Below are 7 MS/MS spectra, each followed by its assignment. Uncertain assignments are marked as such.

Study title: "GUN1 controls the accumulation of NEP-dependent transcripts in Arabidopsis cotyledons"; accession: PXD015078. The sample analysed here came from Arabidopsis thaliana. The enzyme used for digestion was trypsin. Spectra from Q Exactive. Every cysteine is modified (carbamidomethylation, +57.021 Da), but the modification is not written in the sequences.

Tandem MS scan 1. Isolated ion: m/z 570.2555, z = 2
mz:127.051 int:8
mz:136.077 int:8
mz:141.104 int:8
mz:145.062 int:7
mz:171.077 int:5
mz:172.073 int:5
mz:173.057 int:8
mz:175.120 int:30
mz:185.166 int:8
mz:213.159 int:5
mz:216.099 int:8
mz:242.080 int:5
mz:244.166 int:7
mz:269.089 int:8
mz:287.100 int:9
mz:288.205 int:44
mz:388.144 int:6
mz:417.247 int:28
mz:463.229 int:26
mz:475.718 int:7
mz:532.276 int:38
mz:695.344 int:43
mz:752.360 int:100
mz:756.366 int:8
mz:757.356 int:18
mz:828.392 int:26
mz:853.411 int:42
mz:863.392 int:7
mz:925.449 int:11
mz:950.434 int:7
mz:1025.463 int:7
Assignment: N(deam)GNTGYDEIR 75%; or NGN(deam)TGYDEIR 20%
Marked peaks for the first candidate: Y immonium 136.077, a2 145.062, internal GN 172.073, b2 173.057, y1 175.120, internal NT 216.099, b3-H2O 269.089, b3 287.100, y2 288.205, b4 388.144, y3 417.247, y8-NH3++ 475.718, y4 532.276, y5 695.344, y6 752.360, y7 853.411, y8-NH3 950.434

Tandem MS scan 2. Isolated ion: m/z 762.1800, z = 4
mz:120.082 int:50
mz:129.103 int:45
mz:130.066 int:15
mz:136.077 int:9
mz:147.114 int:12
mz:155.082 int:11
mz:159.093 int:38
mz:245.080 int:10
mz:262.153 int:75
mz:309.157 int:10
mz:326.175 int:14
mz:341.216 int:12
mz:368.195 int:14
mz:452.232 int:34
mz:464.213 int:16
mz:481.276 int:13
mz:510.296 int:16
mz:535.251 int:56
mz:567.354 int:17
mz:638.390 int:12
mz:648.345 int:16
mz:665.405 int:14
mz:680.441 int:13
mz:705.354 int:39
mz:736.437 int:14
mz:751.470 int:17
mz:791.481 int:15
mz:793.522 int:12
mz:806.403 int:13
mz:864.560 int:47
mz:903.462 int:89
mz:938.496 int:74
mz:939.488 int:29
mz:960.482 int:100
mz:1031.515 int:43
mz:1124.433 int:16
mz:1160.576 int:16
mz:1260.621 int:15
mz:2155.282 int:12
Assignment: ILKPDLIAPGVNILAAWTGAAGPTGLASDSR 90%
Modifications: none; Chemical formula: C137H225N37O41; Peptide ends: one end was not made by the enzyme; Order taken from the database: I1-D5, P9-W17, T18-A20, G25-L26, S28-D29, S30-R31
Marked peaks: internal PG 155.082, W immonium 159.093, y2 262.153, internal PDL 326.175, internal PGVN 368.195, y9++ 452.232, y4 464.213, internal PGVNI 481.276, internal PDLIA 510.296, y5 535.251, b5 567.354, b6 680.441, y7 705.354, b7 793.522, y8 806.403, b8 864.560, y9 903.462, y10 960.482, y11 1031.515, y14 1260.621

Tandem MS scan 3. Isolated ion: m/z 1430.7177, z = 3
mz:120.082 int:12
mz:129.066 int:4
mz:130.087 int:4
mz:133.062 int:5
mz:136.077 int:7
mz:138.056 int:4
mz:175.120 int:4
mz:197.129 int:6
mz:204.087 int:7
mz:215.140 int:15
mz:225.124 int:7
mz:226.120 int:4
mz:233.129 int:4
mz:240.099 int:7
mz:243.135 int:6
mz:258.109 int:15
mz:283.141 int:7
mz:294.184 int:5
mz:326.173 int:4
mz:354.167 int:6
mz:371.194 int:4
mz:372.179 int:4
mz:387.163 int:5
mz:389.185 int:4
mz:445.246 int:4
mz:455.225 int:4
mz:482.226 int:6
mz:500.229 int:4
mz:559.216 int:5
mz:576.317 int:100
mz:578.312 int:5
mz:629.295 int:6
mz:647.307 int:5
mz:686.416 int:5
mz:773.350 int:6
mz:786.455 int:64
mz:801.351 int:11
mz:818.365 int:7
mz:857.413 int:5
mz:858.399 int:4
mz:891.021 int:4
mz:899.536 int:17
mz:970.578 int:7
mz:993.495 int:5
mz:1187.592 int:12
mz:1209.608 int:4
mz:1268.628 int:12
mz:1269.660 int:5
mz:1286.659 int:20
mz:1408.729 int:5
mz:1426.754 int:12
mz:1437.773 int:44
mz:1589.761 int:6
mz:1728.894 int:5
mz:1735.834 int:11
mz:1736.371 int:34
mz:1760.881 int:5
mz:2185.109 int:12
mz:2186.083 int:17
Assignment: EIEQFGNPPVFTAEDTTKVPEVQEESSDTIALPIPGQFK with an M+2 precursor 75%; or EIEQFGNPPVFTAEDTTKVPEVQ(deam)EESSDTIALPIPGQFK with an M+1 precursor 10%; or something else 15%
Marked peaks for the first candidate: F immonium 120.082, y1-NH3 130.087, internal PV 197.129, a2 215.140, b2-H2O 225.124, internal EQ-H2O 240.099, b2 243.135, internal EQ 258.109, internal PGQ 283.141, y2 294.184, internal VPE 326.173, b3-H2O 354.167, internal IEQ 371.194, b3 372.179, internal PVFT 445.246, b4-H2O 482.226, y5 576.317, b5-H2O 629.295, b5 647.307, y7 786.455, b7-NH3 801.351, b7 818.365, y8 899.536, y9 970.578, y20 2185.109

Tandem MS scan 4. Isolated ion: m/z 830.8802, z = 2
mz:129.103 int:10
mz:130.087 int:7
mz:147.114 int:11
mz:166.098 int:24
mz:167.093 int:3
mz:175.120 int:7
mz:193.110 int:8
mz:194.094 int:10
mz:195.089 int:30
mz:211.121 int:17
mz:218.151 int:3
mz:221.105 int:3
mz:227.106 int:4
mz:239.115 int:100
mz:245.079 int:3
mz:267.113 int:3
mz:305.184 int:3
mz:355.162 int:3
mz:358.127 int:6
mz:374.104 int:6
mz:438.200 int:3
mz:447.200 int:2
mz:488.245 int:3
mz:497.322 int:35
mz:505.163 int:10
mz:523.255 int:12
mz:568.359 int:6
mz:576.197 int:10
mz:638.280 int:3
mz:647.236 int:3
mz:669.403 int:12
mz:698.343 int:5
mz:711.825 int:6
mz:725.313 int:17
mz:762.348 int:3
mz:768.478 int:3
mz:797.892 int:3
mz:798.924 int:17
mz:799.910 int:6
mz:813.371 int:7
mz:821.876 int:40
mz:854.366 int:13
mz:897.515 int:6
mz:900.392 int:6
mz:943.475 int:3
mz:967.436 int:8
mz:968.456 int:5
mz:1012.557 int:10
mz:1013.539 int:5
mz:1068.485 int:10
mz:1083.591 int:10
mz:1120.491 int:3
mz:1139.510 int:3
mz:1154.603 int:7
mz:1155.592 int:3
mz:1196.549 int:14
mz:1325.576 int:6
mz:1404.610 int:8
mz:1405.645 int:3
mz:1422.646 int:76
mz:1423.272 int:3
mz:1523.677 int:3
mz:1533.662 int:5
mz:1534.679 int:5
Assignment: HTPEGATLESDW(diox)SAK 90%
Modifications: dioxidation on W12; Chemical formula: C70H105N19O28; Order taken from the database: none
Marked peaks: y1-H2O 129.103, y1-NH3 130.087, y1 147.114, a2 211.121, y2 218.151, b2-H2O 221.105, b2 239.115, y3 305.184, internal PEGA 355.162, b4-H2O 447.200, y4 523.255, y5 638.280, y13++ 711.825, y6 725.313, y14++ 762.348, parent-H2O++ 821.876, y7 854.366, y8 967.436, y9 1068.485, b11-H2O 1120.491, y10 1139.510, y11 1196.549, y12 1325.576, y13-H2O 1404.610, y13 1422.646, y14 1523.677

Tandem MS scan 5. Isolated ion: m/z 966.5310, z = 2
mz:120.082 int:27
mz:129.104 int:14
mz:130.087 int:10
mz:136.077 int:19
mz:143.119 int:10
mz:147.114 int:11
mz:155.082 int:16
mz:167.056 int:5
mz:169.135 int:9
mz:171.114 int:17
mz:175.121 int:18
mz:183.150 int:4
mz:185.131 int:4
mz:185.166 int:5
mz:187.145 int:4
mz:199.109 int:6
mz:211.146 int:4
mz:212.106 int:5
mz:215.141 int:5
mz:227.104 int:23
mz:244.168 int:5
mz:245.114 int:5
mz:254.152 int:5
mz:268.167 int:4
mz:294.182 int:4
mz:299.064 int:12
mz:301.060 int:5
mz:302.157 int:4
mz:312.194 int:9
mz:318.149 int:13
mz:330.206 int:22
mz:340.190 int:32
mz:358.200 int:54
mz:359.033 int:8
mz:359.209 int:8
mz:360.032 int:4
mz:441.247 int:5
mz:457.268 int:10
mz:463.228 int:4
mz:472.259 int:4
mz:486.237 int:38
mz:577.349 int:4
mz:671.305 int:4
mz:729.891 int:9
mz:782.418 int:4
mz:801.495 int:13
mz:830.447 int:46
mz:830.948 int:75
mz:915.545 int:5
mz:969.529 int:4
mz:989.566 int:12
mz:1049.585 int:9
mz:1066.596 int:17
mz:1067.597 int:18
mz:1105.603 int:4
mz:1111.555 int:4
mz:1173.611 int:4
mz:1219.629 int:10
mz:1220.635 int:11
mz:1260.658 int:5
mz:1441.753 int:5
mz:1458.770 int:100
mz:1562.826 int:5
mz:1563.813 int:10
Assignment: GLTPPFVDDGLIEVVGFR with an M+1 precursor 40%; or KDIEPKTPFFSDRPVR 10%; or something else 50%
Marked peaks for the first candidate: F immonium 120.082, a2 143.119, b2 171.114, y1 175.121, a3 244.168, b3-H2O 254.152, y5 577.349, y15++ 830.447, y15++ isotope 830.948, y8-NH3 915.545, y9 989.566, y11 1219.629, y11 isotope 1220.635, y14 1562.826

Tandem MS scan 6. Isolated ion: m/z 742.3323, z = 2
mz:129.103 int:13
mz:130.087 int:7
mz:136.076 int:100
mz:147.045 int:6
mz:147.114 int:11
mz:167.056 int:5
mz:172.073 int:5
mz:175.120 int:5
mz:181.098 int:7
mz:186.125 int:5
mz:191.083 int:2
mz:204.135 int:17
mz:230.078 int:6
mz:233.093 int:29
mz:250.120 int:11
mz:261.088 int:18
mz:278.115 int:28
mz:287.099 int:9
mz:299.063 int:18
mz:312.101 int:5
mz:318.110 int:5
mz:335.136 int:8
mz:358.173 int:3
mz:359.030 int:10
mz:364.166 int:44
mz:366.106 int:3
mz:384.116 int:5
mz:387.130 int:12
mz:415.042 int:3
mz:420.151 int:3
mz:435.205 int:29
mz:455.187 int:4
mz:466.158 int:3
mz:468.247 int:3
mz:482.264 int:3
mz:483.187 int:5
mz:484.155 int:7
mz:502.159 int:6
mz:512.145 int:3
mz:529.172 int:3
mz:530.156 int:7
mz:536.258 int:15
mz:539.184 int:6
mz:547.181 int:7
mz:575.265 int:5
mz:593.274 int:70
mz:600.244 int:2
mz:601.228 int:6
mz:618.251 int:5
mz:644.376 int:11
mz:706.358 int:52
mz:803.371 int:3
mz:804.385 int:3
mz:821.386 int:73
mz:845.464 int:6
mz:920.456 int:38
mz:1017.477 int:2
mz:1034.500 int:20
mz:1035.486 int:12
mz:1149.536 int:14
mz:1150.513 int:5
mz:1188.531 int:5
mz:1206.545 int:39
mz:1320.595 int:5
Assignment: YNGN(deam)NVDLGTACGK 75%; or YNGNN(deam)VDLGTACGK 25%
Marked peaks for the first candidate: y1-H2O 129.103, y1-NH3 130.087, Y immonium 136.076, y1 147.114, internal NG 172.073, y2-H2O 186.125, y2 204.135, internal N(deam)N 230.078, a2 250.120, b2-NH3 261.088, b2 278.115, internal NGN(deam) 287.099, b3-NH3 318.110, b3 335.136, y3 364.166, y4 435.205, y5 536.258, b5-NH3 547.181, y11++ 575.265, y6 593.274, y7 706.358, y8-H2O 803.371, y8 821.386, y9 920.456, y10-NH3 1017.477, y10 1034.500, y11 1149.536, y12-H2O 1188.531, y12 1206.545, y13 1320.595

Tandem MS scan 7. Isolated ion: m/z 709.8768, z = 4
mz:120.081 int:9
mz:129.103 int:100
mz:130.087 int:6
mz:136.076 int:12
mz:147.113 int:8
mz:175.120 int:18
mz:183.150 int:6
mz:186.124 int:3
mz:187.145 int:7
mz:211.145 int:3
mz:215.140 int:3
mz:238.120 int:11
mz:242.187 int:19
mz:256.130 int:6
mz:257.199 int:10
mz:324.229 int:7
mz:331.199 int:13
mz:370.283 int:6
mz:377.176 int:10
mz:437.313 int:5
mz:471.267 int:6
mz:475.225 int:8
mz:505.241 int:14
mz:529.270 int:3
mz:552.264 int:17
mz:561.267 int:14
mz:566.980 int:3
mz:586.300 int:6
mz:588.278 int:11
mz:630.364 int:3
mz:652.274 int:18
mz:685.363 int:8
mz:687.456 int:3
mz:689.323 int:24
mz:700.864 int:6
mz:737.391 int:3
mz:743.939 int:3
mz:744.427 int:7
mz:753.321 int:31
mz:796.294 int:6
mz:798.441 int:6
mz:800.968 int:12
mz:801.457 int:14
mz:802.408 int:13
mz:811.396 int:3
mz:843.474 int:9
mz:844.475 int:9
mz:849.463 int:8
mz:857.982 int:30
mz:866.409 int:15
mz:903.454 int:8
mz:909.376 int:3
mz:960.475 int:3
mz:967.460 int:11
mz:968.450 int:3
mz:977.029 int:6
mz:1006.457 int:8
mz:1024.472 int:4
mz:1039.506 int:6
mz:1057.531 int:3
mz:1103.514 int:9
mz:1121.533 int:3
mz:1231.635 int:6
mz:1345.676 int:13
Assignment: IKKPILLIHGEEDNNPGTLTM(ox)QSDR with an M+1 precursor 99%
Modifications: oxidation on M21; Chemical formula: C121H203N35O41S; Order taken from the database: I1-K2, P4-D13
Marked peaks: y1 175.120, internal PGT-H2O 238.120, b2 242.187, internal PGT 256.130, internal PIL 324.229, b3 370.283, y3 377.176, internal PILL 437.313, y8-H2O++ 475.225, y4 505.241, y10-CH4SO++ 529.270, y10-H2O++ 552.264, y10++ 561.267, y5-CH4SO 588.278, y5 652.274, internal PILLIH 687.456, y6-CH4SO 689.323, b13++ 743.939, y6 753.321, b14++ 800.968, y7-CH4SO 802.408, b23+++ 849.463, b15++ 857.982, y7 866.409, y8-CH4SO 903.454, y9-CH4SO 960.475, y8 967.460, b18-NH3++ 977.029, y9-H2O 1006.457, y9 1024.472, y10-CH4SO 1057.531, y10-H2O 1103.514, y10 1121.533